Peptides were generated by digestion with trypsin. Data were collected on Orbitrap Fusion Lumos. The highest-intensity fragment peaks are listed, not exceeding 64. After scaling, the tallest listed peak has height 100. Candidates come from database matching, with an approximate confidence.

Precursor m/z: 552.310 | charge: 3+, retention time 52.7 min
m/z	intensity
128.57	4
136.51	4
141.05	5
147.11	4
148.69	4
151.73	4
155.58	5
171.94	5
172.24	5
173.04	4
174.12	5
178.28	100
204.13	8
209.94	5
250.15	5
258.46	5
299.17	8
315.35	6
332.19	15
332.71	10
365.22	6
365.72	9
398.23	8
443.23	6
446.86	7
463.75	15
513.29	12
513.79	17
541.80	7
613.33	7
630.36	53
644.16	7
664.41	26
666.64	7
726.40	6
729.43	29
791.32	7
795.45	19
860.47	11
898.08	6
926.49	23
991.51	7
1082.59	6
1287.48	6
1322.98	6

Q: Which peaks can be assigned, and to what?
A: 147.11 (y1); 204.13 (y2); 299.17 (internal GLQ); 332.19 (y4); 332.71 (b6^2); 365.22 (y8^2); 398.23 (b7^2); 443.23 (y5-NH3); 463.75 (b8^2); 513.29 (b9^2); 541.80 (b10^2); 613.33 (y7-NH3); 630.36 (y7); 664.41 (b6); 726.40 (b14^2); 729.43 (y8); 795.45 (b7); 860.47 (y9); 926.49 (b8); 991.51 (y10); 1082.59 (b10)

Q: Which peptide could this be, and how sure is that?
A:
- RPPTVIMMVGLQGAGK (prob. 99%)